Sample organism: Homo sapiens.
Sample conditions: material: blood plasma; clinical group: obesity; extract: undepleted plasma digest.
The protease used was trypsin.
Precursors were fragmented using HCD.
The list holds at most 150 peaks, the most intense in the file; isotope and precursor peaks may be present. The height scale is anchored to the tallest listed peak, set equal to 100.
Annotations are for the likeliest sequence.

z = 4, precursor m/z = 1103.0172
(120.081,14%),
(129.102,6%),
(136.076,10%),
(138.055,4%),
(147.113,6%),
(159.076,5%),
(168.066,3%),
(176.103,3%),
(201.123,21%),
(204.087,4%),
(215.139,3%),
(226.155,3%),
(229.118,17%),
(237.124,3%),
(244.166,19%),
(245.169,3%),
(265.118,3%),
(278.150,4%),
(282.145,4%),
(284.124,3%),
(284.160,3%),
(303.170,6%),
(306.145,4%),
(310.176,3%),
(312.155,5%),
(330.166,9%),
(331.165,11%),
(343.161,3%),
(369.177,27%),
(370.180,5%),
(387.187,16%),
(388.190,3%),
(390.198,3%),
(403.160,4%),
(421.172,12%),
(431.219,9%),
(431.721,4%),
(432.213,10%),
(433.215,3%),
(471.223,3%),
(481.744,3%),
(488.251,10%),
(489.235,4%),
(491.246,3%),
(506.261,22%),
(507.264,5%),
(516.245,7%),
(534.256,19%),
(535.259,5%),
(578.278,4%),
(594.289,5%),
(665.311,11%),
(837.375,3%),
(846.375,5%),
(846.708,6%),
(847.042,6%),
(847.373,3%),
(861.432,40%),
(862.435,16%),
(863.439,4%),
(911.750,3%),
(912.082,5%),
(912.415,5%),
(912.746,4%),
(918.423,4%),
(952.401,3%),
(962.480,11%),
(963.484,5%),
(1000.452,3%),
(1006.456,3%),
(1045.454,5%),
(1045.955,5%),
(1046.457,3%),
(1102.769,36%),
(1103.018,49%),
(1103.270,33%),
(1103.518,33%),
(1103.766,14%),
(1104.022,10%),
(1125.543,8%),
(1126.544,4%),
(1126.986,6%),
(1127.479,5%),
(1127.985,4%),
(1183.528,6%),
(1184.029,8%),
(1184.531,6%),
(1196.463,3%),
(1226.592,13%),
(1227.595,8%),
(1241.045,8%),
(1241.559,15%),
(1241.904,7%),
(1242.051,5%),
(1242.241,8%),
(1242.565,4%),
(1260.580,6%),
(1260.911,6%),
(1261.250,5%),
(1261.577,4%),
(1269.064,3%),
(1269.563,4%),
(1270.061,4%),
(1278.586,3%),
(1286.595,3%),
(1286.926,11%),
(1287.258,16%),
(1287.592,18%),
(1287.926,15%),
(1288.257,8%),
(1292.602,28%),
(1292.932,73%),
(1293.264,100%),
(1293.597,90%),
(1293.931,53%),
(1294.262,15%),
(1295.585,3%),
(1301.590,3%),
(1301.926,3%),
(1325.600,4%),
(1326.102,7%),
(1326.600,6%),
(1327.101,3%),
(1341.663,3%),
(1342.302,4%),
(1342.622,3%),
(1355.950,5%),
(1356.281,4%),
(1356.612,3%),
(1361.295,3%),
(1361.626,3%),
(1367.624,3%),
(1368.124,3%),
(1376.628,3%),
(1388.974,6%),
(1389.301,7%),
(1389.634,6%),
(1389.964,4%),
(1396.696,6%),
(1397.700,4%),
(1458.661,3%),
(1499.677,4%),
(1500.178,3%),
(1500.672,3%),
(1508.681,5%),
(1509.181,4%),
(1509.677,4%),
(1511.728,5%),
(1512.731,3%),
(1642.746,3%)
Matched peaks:
147.113 y1
390.198 y3
491.246 y4
578.278 y5
665.311 y6
861.432 y8
431.219 y8^2
962.480 y9
481.744 y9^2
1125.543 y10
1226.592 y11
1396.696 y13
1511.728 y14
1292.602 y34^3
229.118 b2
330.166 b3
387.187 b4
534.256 b5
1642.746 b29^2
129.102 y1-H2O
237.124 y4-H2O^2
312.155 b3-H2O
369.177 b4-H2O
516.245 b5-H2O
201.123 a2
506.261 a5
1103.018 precursor^4
159.076 TG internal
215.139 LT internal
265.118 TY internal
284.160 PVS internal
306.145 TGF internal
343.161 LND internal
471.223 LNDQ internal
594.289 PGPLND internal
120.081 imm. F
136.076 imm. Y
370.180 b4-H2O isotope
388.190 b4 isotope
431.721 y8^2 isotope
507.264 a5 isotope
535.259 b5 isotope
862.435 y8 isotope
863.439 y8 2nd isotope
963.484 y9 isotope
1103.270 precursor^4 isotope
1103.518 precursor^4 2nd isotope
1103.766 precursor^4 3rd isotope
1126.544 y10 isotope
1227.595 y11 isotope
1292.932 y34^3 isotope
1293.264 y34^3 2nd isotope
1293.597 y34^3 3rd isotope
1397.700 y13 isotope
1512.731 y14 isotope
Best match: DLTGFPGPLNDQDNEDC[Carbamidomethyl]INRHNVYIN[Deamidated]GITYTPVSSTNEK
Chance of being right: 55%
Also possible: DLTGFPGPLNDQDNEDC[Carbamidomethyl]INRHNVYINGITYTPVSSTNEK picked at isotope +1, probability 15%; DLTGFPGPLNDQDNEDC[Carbamidomethyl]INRHN[Deamidated]VYINGITYTPVSSTNEK, probability 5%; DLTGFPGPLNDQDNEDC[Carbamidomethyl]IN[Deamidated]RHNVYINGITYTPVSSTNEK, probability 5%; anything else, probability 20%